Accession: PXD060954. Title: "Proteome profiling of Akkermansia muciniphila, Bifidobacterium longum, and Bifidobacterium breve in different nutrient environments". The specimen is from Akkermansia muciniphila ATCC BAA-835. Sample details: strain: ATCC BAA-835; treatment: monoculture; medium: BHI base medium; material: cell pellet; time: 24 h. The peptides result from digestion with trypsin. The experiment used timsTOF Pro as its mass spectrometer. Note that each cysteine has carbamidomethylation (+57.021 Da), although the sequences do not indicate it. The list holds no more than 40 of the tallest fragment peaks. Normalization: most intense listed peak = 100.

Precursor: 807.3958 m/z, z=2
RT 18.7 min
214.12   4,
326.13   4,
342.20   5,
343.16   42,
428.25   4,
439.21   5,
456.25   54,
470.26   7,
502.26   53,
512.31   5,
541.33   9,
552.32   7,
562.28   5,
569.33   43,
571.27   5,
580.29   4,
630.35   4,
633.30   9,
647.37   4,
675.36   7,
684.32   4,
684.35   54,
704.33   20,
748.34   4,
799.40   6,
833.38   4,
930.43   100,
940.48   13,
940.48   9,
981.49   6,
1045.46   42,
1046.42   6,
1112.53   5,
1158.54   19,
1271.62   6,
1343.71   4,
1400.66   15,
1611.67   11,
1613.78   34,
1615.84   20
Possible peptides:
- NVELLDPEAMPETR (0.99)
Modified residues: none; Mass error: +0.2 ppm; Intensity explained: 80%; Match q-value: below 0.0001; From protein: Uncharacterized protein (Amuc_1828, B2UN35); Position in protein: 69-82; Protein's organism: Akkermansia muciniphila; Neutral mass: 1612.777 Da; Residues the ladder does not order: N1-V2, P11-R14
What each peak is: [(502.26, "y(4)"), (633.30, "y(5)"), (704.33, "y(6)"), (833.38, "y(7)"), (930.43, "y(8)"), (1045.46, "y(9)"), (1158.54, "y(10)"), (1271.62, "y(11)"), (1400.66, "y(12)"), (214.12, "b(2)"), (343.16, "b(3)"), (456.25, "b(4)"), (569.33, "b(5)"), (684.35, "b(6)"), (981.49, "b(9)"), (1112.53, "b(10)"), (326.13, "b(3)-17"), (439.21, "b(4)-17"), (428.25, "a(4)"), (541.33, "a(5)"), (1613.78, "prec")]